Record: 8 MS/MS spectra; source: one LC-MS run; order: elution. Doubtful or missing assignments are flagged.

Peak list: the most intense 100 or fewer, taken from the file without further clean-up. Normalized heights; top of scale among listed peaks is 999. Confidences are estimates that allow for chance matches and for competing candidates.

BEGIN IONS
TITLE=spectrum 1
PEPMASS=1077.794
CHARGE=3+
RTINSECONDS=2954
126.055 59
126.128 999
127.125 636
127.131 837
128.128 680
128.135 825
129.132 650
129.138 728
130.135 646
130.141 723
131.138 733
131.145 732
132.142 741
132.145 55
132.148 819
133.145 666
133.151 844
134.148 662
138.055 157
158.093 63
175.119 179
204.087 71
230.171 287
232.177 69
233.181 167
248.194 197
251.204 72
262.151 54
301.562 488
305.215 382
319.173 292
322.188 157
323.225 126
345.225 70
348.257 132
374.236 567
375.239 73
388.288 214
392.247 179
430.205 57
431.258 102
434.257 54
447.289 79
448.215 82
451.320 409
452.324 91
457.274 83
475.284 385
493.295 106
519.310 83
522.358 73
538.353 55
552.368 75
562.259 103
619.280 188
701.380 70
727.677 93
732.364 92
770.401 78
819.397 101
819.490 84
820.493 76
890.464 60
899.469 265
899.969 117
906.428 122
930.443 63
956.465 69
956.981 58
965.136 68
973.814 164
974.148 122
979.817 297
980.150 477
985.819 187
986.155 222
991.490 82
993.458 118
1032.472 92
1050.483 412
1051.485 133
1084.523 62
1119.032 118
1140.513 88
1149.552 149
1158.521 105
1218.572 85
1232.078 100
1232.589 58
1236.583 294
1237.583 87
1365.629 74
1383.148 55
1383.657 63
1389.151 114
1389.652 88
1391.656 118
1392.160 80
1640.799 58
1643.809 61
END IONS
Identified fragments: y1 +R 175.119; y2 +S 262.151; y3 +G 319.173; y4 +E 448.215; y5 +N 562.259; y6 +G 619.280; y7 +L 732.364; y8 +S 819.397; y9 +S 906.428; y10 +S 993.458; y11 +G 1050.483; y12 +V 1149.552; y13 +S 1236.583; y14 +E 1365.629; y15(2+) +K(+304.21) 899.469; y16(2+) +D 956.981; b1 +(+304.21)-S 392.247; y1-NH3 158.093; y4-H2O 430.205; y11-H2O 1032.472; y13-H2O 1218.572; y15-H2O(2+) 890.464; y17-H3PO4(2+) 991.490; y19-H3PO4(2+) 1084.523; b2-H3PO4 475.284; b4-H3PO4 701.380; intact tag 305.215; reporter 126.128; reporter 127.125; reporter 127.131; reporter 128.128; reporter 128.135; reporter 129.132; reporter 129.138; reporter 130.135; reporter 130.141; reporter 131.138; reporter 131.145; reporter 132.142; reporter 132.145; reporter 132.148; reporter 133.145; reporter 133.151; reporter 134.148; y15(2+) 13C 899.969; y11 13C 1051.485; y13 13C 1237.583
What it could be:
1. (+304.21)-ST(+79.97)PES(+79.97)GES(+79.97)DK(+304.21)ESVGSSSLGNEGSR (40%)

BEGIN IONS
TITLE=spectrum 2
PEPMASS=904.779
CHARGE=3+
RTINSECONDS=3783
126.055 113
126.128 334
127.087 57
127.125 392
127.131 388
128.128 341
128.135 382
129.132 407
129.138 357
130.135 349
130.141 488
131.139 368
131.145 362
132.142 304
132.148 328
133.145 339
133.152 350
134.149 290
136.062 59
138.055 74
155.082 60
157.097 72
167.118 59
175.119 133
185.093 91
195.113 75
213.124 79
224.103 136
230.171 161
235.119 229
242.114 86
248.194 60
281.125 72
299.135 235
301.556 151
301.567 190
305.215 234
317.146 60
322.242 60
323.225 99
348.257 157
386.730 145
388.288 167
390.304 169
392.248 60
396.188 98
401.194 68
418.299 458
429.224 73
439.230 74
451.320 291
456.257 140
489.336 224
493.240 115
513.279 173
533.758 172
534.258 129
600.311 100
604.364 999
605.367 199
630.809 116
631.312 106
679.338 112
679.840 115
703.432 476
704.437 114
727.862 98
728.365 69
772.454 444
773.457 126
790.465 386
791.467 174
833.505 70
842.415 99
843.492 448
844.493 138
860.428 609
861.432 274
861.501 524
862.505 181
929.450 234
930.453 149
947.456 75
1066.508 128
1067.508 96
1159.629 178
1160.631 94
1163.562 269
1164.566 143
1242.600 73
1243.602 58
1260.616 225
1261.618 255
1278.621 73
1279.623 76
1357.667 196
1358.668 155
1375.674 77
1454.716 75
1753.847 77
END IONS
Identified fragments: y1 +R 175.119; y4 +PPS 456.257; y5 +G 513.279; y6 +S 600.311; y8 +PY 860.428; b1 +(+304.21)-L 418.299; b2 +A 489.336; b3 +D 604.364; b4 +V 703.432; b5 +S 790.465; b6 +A 861.501; b10 1159.629; y4-NH3 439.230; y8-H2O 842.415; y9-H3PO4 929.450; y10-H3PO4 1066.508; y10-H3PO4(2+) 533.758; y11-H3PO4 1163.562; y12-H3PO4 1260.616; y12-H3PO4(2+) 630.809; y13-H3PO4 1357.667; y13-H3PO4(2+) 679.338; y14-H3PO4 1454.716; y14-H3PO4(2+) 727.862; b5-H2O 772.454; b6-H2O 843.492; a1 390.304; a6 833.505; internal-GP-CO 127.087; internal-GP 155.082; internal-PS-CO 157.097; internal-PP-CO 167.118; internal-PS 185.093; internal-PP 195.113; internal-PSG-H2O 224.103; internal-PH 235.119; internal-PSG 242.114; internal-PSGG 299.135; internal-PSGGP 396.188; internal-PPPH 429.224; internal-PSGGPP 493.240; intact tag 305.215; reporter 126.128; reporter 127.125; reporter 127.131; reporter 128.128; reporter 128.135; reporter 129.132; reporter 129.138; reporter 130.135; reporter 130.141; reporter 131.139; reporter 131.145; reporter 132.142; reporter 132.148; reporter 133.145; reporter 133.152; reporter 134.149; y10-H3PO4(2+) 13C 534.258; b3 13C 605.367; y12-H3PO4(2+) 13C 631.312; y13-H3PO4(2+) 13C 679.840; b4 13C 704.437; y14-H3PO4(2+) 13C 728.365; b5-H2O 13C 773.457; b5 13C 791.467; b6-H2O 13C 844.493; y8 13C 861.432; b6 13C 862.505; y9-H3PO4 13C 930.453; y10-H3PO4 13C 1067.508; b10 13C 1160.631; y11-H3PO4 13C 1164.566; y12-H3PO4 13C 1261.618; y13-H3PO4 13C 1358.668
What it could be:
1. (+304.21)-LADVSAPSGGPPPPHS(+79.97)PYSGPPSR isolated at M+1 (99%)

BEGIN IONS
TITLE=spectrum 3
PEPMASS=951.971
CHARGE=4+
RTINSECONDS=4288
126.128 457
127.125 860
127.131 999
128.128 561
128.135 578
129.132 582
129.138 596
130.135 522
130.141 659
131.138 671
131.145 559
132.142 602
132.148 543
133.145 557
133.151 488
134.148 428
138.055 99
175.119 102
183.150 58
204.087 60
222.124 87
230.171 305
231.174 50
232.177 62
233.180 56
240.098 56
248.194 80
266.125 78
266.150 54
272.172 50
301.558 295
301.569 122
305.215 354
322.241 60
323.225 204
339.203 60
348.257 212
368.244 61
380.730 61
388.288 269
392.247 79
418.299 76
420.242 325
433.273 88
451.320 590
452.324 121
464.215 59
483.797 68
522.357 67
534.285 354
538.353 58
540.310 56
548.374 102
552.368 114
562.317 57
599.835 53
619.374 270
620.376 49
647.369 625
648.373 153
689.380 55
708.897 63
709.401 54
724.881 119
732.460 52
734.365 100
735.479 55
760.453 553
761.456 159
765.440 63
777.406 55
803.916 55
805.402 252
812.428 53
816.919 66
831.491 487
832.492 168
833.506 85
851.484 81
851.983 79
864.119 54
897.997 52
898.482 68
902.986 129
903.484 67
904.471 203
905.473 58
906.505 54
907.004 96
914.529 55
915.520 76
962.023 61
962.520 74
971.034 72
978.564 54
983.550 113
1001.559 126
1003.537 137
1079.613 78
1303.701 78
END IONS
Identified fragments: y1 +K(+304.21) 451.320; y3 +QR 735.479; y3(2+) 368.244; b1 +(+304.21)-D 420.242; b2 +N 534.285; b3 +I 647.369; b4 +I 760.453; b5 +A 831.491; y6-H3PO4 978.564; y7-H3PO4 1079.613; y7-H3PO4(2+) 540.310; y9-H3PO4 1303.701; y10-H3PO4(2+) 708.897; y11-H3PO4(2+) 765.440; y13-H3PO4(2+) 851.484; b6-H2O 914.529; b6-NH3 915.520; b7-H3PO4 1001.559; a1 392.247; a3 619.374; a4 732.460; intact tag 305.215; reporter 126.128; reporter 127.125; reporter 127.131; reporter 128.128; reporter 128.135; reporter 129.132; reporter 129.138; reporter 130.135; reporter 130.141; reporter 131.138; reporter 131.145; reporter 132.142; reporter 132.148; reporter 133.145; reporter 133.151; reporter 134.148; y1 13C 452.324; a3 13C 620.376; b3 13C 648.373; y10-H3PO4(2+) 13C 709.401; b4 13C 761.456; b5 13C 832.492; y13-H3PO4(2+) 13C 851.983
What it could be:
1. (+304.21)-DNIIATS(+79.97)PVDSNHQQATLLSHTSSS(+79.97)QRK(+304.21) isolated at M+1 (65%)
2. (+304.21)-DNIIAT(+79.97)SPVDSNHQQATLLSHTSSS(+79.97)QRK(+304.21) isolated at M+1 (10%)
3. (+304.21)-DNIIATSPVDS(+79.97)NHQQATLLSHTSSS(+79.97)QRK(+304.21) isolated at M+1 (5%)

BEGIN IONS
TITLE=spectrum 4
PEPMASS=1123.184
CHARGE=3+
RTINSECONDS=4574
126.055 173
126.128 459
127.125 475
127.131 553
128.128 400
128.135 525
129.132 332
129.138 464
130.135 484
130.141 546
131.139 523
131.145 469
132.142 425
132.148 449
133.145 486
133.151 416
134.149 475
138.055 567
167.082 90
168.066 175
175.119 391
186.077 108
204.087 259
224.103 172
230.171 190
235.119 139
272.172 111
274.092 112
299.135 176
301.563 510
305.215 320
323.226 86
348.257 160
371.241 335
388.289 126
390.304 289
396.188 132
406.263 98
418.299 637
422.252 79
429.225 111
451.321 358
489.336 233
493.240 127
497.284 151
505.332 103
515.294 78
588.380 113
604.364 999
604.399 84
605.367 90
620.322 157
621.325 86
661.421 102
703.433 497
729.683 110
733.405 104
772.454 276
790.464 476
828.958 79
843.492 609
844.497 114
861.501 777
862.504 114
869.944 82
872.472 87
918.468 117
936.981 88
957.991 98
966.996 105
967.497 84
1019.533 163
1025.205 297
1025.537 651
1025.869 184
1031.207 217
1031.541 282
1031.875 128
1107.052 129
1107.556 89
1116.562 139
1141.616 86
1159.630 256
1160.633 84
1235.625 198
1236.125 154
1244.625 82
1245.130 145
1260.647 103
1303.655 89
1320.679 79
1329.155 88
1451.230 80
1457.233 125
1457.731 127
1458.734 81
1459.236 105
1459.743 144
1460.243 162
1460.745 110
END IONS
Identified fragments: y1 +R 175.119; y3 +PV 371.241; b1 +(+304.21)-L 418.299; b2 +A 489.336; b3 +D 604.364; b4 +V 703.433; b5 +S 790.464; b6 +A 861.501; b10 1159.630; y5-H3PO4 497.284; b5-H2O 772.454; b6-H2O 843.492; b10-H2O 1141.616; a1 390.304; internal-PSGG 299.135; internal-PSGGP 396.188; internal-PPPH 429.225; internal-PSGGPP 493.240; intact tag 305.215; reporter 126.128; reporter 127.125; reporter 127.131; reporter 128.128; reporter 128.135; reporter 129.132; reporter 129.138; reporter 130.135; reporter 130.141; reporter 131.139; reporter 131.145; reporter 132.142; reporter 132.148; reporter 133.145; reporter 133.151; reporter 134.149; b3 13C 605.367; b6-H2O 13C 844.497; b6 13C 862.504; b10 13C 1160.633
What it could be:
1. (+304.21)-LADVSAPSGGPPPPHS(+79.97)PYS(+79.97)GPPSRGS(+79.97)PVR (50%)
2. (+304.21)-LADVSAPSGGPPPPHS(+79.97)PY(+79.97)SGPPSRGS(+79.97)PVR (15%)
3. (+304.21)-LADVSAPSGGPPPPHSPY(+79.97)S(+79.97)GPPSRGS(+79.97)PVR (10%)
4. (+304.21)-LADVSAPSGGPPPPHS(+79.97)PYSGPPS(+79.97)RGS(+79.97)PVR (5%)

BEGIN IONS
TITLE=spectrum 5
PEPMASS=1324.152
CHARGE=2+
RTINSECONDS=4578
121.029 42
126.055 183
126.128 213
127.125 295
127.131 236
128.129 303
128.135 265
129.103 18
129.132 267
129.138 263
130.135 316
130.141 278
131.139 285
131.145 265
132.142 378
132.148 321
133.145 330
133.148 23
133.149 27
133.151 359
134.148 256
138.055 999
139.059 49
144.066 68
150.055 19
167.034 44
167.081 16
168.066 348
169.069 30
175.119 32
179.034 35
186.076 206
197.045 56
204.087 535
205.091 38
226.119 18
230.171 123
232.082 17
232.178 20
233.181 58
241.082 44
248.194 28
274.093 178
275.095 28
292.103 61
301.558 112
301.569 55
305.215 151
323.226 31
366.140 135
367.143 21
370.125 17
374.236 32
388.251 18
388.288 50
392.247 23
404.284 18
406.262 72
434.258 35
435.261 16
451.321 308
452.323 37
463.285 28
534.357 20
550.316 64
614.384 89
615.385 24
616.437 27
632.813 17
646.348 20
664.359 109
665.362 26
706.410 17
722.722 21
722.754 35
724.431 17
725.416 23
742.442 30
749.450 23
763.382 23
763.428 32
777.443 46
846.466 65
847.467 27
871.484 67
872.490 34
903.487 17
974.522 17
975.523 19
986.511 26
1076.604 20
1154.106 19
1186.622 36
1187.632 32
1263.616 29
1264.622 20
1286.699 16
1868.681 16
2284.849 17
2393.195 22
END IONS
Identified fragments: y1 +K(+304.21) 451.321; y2 +Y 614.384; y3 +Q 742.442; y4 +E 871.484; y5 +D 986.511; y7 +SL 1186.622; b1 +(+304.21)-T 406.262; b2 +G 463.285; b3 +S 550.316; b4 +N 664.359; b5 +I 777.443; y3-H2O 724.431; y3-NH3 725.416; b4-H2O 646.348; b6-H3PO4 846.466; b7-H3PO4 903.487; b8-H3PO4 974.522; b11-H3PO4 1263.616; a5 749.450; intact tag 305.215; reporter 126.128; reporter 127.125; reporter 127.131; reporter 128.129; reporter 128.135; reporter 129.132; reporter 129.138; reporter 130.135; reporter 130.141; reporter 131.139; reporter 131.145; reporter 132.142; reporter 132.148; reporter 133.145; reporter 133.148; reporter 133.149; reporter 133.151; reporter 134.148; y1 13C 452.323; y2 13C 615.385; b4 13C 665.362; b6-H3PO4 13C 847.467; y4 13C 872.490; b8-H3PO4 13C 975.523; y7 13C 1187.632; b11-H3PO4 13C 1264.622
What it could be:
1. (+304.21)-TGSNIS(+79.97)GASSDVSLDEQYK(+304.21) isolated at M+1 (80%)
2. (+304.21)-TGSNISGASS(+79.97)DVSLDEQYK(+304.21) isolated at M+1 (10%)
3. (+304.21)-TGSNISGAS(+79.97)SDVSLDEQYK(+304.21) isolated at M+1 (10%)

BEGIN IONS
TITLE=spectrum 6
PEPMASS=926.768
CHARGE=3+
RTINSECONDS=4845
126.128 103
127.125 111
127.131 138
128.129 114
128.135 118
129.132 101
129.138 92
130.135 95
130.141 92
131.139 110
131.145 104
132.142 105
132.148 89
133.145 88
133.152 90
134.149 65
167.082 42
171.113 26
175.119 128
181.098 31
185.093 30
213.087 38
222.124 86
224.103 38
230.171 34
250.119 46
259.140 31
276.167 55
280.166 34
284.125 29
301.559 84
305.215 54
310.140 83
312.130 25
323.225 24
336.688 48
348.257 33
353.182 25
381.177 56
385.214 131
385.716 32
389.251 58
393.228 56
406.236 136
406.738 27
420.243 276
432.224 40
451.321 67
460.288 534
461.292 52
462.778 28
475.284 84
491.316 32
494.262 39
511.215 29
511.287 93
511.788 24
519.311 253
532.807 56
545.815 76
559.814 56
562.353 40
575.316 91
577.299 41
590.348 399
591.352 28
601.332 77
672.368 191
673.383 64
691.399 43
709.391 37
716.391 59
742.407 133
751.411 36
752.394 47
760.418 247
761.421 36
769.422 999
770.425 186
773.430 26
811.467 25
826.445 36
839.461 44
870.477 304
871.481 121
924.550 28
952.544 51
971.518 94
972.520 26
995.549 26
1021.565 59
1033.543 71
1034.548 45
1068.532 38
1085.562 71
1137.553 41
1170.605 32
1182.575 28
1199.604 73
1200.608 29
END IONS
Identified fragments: y1 +R 175.119; y7 773.430; y8 +P 870.477; y9 +Y 1033.543; y10 +H 1170.605; y10-NH3(2+) 577.299; b2-H3PO4 475.284; intact tag 305.215; reporter 126.128; reporter 127.125; reporter 127.131; reporter 128.129; reporter 128.135; reporter 129.132; reporter 129.138; reporter 130.135; reporter 130.141; reporter 131.139; reporter 131.145; reporter 132.142; reporter 132.148; reporter 133.145; reporter 133.152; reporter 134.149; y8 13C 871.481; y9 13C 1034.548
What it could be:
1. (+304.21)-TS(+79.97)PM(+15.99)SHSFANFHYPGVQNLSR isolated at M+1 (25%)
2. (+304.21)-TSPM(+15.99)SHS(+79.97)FANFHYPGVQNLSR isolated at M+1 (20%)
3. (+304.21)-TSPM(+15.99)S(+79.97)HSFANFHYPGVQNLSR isolated at M+1 (15%)
4. (+304.21)-T(+79.97)SPM(+15.99)SHSFANFHYPGVQNLSR isolated at M+1 (10%)

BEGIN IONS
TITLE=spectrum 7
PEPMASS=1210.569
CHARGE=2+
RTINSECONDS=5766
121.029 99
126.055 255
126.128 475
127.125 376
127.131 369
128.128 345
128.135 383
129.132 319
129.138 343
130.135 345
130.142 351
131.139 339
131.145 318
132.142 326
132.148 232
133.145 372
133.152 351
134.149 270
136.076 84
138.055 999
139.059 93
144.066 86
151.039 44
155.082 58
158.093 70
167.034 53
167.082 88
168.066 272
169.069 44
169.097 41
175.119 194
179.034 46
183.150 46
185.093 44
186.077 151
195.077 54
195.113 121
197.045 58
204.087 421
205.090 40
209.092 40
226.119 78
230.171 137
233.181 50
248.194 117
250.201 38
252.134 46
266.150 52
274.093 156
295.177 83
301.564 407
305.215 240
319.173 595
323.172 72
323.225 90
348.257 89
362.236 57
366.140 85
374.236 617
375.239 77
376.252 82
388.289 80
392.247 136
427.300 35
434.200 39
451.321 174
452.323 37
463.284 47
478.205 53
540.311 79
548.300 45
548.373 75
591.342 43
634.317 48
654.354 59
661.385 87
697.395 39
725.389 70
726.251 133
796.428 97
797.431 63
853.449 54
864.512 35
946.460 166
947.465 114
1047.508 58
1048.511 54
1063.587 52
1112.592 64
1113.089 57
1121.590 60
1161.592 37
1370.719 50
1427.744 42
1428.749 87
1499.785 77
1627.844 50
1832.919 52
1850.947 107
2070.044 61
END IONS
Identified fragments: y1 +R 175.119; y3 +GS 319.173; y4 +D 434.200; y6 +SL 634.317; y9 +PSQ 946.460; y10 +T 1047.508; y13 +PLL 1370.719; y14 +G 1427.744; y1-NH3 158.093; intact tag 305.215; reporter 126.128; reporter 127.125; reporter 127.131; reporter 128.128; reporter 128.135; reporter 129.132; reporter 129.138; reporter 130.135; reporter 130.142; reporter 131.139; reporter 131.145; reporter 132.142; reporter 132.148; reporter 133.145; reporter 133.152; reporter 134.149; y9 13C 947.465; y10 13C 1048.511; y14 13C 1428.749
What it could be:
1. (+304.21)-S(+79.97)PS(+79.97)GGAAGPLLTPSQSLDGSR isolated at M+1 (90%)

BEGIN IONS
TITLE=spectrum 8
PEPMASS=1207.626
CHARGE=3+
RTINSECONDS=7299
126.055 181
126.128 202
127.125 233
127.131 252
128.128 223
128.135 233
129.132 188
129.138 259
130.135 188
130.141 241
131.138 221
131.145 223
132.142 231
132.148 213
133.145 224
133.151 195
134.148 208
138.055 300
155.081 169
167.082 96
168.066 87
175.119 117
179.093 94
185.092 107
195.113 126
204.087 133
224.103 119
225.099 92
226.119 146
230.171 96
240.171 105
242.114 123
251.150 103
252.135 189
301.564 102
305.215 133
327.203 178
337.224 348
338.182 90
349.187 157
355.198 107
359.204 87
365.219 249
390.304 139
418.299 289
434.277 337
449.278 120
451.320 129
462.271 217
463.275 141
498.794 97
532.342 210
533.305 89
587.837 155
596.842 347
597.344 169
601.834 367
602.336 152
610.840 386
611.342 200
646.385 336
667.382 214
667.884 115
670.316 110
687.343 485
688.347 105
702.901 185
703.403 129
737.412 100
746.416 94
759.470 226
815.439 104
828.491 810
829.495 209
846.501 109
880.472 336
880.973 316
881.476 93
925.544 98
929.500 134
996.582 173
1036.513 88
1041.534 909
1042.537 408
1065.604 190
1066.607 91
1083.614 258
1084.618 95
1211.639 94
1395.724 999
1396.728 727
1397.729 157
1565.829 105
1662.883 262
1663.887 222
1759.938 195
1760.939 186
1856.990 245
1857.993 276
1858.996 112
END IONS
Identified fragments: y1 +R 175.119; y3 +PS 359.204; y5(2+) +GS 252.135; y7 +PS 687.343; y11 1041.534; y13 +GL 1211.639; y15 +PS 1395.724; y17 +GL 1565.829; y18 +P 1662.883; y19 +P 1759.938; y19(2+) 880.472; y20 +P 1856.990; b1 +(+304.21)-L 418.299; b2 +N 532.342; b3 +N 646.385; b4 +L 759.470; y7-NH3 670.316; b5-H3PO4 828.491; b6-H3PO4 925.544; b7-H3PO4 996.582; b8-H3PO4 1083.614; b9-H3PO4(2+) 610.840; b10-H3PO4(2+) 667.382; b11-H3PO4(2+) 702.901; b12-H3PO4(2+) 746.416; a1 390.304; internal-PG 155.081; internal-SP-H2O 167.082; internal-SP 185.092; internal-PP 195.113; internal-PSG-H2O 224.103; internal-SH 225.099; internal-PSG 242.114; internal-HL 251.150; internal-SHL 338.182; internal-PPPG 349.187; internal-GLPS 355.198; internal-PPGL 365.219; internal-PPPGL 462.271; intact tag 305.215; reporter 126.128; reporter 127.125; reporter 127.131; reporter 128.128; reporter 128.135; reporter 129.132; reporter 129.138; reporter 130.135; reporter 130.141; reporter 131.138; reporter 131.145; reporter 132.142; reporter 132.148; reporter 133.145; reporter 133.151; reporter 134.148; internal-PPPGL 13C 463.275; b9-H3PO4(2+) 13C 611.342; b10-H3PO4(2+) 13C 667.884; y7 13C 688.347; b11-H3PO4(2+) 13C 703.403; b5-H3PO4 13C 829.495; y19(2+) 13C 880.973; y19(2+) 13C2 881.476; y11 13C 1042.537; b8-H3PO4 13C 1084.618; y15 13C 1396.728; y15 13C2 1397.729; y18 13C 1663.887; y19 13C 1760.939; y20 13C 1857.993; y20 13C2 1858.996
What it could be:
1. (+304.21)-LNNLS(+79.97)PASHLASSSPPPGLPSGLPSGLPSGSPSR isolated at M+1 (98%)

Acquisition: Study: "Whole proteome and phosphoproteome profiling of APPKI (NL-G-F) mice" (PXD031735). Sampled organism(s): Mus musculus. Conditions of this sample: material: brain. The digesting enzyme was trypsin. Instrument = Q Exactive HF; fragmentation = HCD.